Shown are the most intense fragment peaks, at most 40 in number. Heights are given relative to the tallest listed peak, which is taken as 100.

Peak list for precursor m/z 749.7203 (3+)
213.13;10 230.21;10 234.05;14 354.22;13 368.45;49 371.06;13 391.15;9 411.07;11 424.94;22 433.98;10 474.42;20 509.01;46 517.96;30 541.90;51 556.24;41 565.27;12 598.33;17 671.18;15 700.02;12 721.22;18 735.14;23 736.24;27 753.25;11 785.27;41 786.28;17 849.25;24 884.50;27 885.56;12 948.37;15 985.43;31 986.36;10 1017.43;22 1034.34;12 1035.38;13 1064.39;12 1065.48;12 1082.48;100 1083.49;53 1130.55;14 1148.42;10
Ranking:
* QTSAIDHIVSLPTVNDSFFR (prob. 99%)
Molecular formula: C100H155N27O32
Calculated monoisotopic mass: 2246.1331 Da
Error: +2.6 ppm
Intensity explained: 61%
Cleavages seen: 8 of 19
From protein: Toxin YxiD (yxiD, P42296)
Protein's organism: Bacillus subtilis
Order taken from the database: Q1-T2, S3-H7, I8-L11, S17-R20
Assigned peaks: 556.24 = y4, 671.18 = y5 +D, 785.27 = y6 +N, 884.50 = y7 +V, 985.43 = y8 +T, 1082.48 = y9 +P, 541.90 = y9 2+, 230.21 = b2 +QT, 753.25 = b7, 1064.39 = y9-H2O, 1065.48 = y9-NH3, 213.13 = b2-NH3, 371.06 = b4-NH3, 736.24 = b7-NH3, 948.37 = b9-NH3, 517.96 = b10-H2O 2+, 598.33 = y10 2+ or b6-H2O, 786.28 = y6 isotope, 885.56 = y7 isotope, 986.36 = y8 isotope, 1083.49 = y9 isotope

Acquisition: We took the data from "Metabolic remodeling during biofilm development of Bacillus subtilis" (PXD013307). Species: Bacillus subtilis subsp. subtilis NCIB 3610 = ATCC 6051 = DSM 10. Experimental condition: strain: NCIB 3610; material: pellicle biofilm cells; time: 32 h. Proteins were digested with trypsin. Acquired with HCD fragmentation. Fragment m/z values are accurate only to about 0.5.